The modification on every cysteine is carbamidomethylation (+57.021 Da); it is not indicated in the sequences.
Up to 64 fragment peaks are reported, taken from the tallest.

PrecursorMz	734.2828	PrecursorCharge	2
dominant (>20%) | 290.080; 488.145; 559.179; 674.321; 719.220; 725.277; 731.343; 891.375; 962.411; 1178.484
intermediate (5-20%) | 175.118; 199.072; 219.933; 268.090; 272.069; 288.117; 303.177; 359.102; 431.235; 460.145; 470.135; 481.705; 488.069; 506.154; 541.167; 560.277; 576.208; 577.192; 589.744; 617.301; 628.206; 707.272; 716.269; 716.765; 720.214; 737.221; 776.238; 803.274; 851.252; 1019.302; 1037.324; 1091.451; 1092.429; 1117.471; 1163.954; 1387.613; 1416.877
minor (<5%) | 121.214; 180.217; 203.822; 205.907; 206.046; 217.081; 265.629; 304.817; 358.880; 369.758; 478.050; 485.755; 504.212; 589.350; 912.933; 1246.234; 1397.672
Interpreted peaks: 175.118 y_1, 303.177 y_2, 431.235 y_3, 560.277 y_4, 617.301 y_5, 674.321 y_6, 731.343 y_7, 891.375 y_8, 962.411 y_9, 481.705 y_9^2+, 1091.451 y_10, 1178.484 y_11, 589.744 y_11^2+, 290.080 b_2, 506.154 b_4, 577.192 b_5, 737.221 b_6, 1037.324 b_10, 272.069 b_2-18, 359.102 b_3-18, 488.145 b_4-18, 559.179 b_5-18, 776.238 b_7-18, 725.277 parent-18^2+, 199.072 internal SE-18, 217.081 internal SE, 288.117 internal SEA
Top hit: ECSEACGGGEQQR
Estimated confidence: 99%
Alternative assignments: none
Formula: C53H86N20O25S2
Monoisotopic mass: 1466.5514 Da
Precursor mass error: -0.3 ppm
Intensity explained: 75%
Bond coverage: 11 of 12
Neutral mass: 1466.551 Da
Order taken from the database: E1-C2

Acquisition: Experimental condition: run type: standard. The technique used to fragment the peptides was HCD. Material: synthetic peptides.